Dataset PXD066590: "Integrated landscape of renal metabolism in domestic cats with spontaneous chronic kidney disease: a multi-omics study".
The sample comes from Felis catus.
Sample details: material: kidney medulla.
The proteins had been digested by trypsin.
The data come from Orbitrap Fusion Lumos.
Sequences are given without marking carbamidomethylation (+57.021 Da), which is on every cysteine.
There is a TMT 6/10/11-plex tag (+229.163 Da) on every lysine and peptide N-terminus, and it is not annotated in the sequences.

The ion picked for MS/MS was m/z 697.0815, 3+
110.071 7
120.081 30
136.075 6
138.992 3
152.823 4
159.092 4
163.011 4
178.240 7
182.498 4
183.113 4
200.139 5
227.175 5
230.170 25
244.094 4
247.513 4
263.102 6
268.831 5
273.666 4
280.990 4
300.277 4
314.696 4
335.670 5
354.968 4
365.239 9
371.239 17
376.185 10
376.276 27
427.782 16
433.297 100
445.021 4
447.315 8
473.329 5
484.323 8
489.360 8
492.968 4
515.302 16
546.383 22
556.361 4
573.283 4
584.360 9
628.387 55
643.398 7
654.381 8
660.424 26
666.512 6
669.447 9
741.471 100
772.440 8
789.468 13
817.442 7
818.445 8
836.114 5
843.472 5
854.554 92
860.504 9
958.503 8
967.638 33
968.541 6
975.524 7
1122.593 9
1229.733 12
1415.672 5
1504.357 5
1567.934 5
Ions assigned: y1 +K = 376.276 | y2 +G = 433.297 | y3 +L = 546.383 | y4 +N = 660.424 | y5 +E = 789.468 | y6 +A = 860.504 | y7 +D = 975.524 | y8 +F = 1122.593 | b3 +GVE = 515.302 | b4 +I = 628.387 | b5 +L = 741.471 | b6 +L = 854.554 | b7 +L = 967.638 | b9 +FD = 1229.733 | y4-NH3 = 643.398 | y5-NH3 = 772.440 | y6-NH3 = 843.472 | y7-NH3 = 958.503 | int. IL = 227.175 | int. EN = 244.094 | int. FD = 263.102 | int. LFD = 376.185 | Imm-F = 120.081 | whole tag = 230.170
Top hit: GVEILLLFDAENLGK [very high]
Modifications: only the fixed ones; Precursor error: -0.5 ppm; Backbone bonds with an ion: 12 of 14; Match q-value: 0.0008; Taxon: Felis catus; Termini: one end was not made by the enzyme; Stretches of unproven order: G1-E3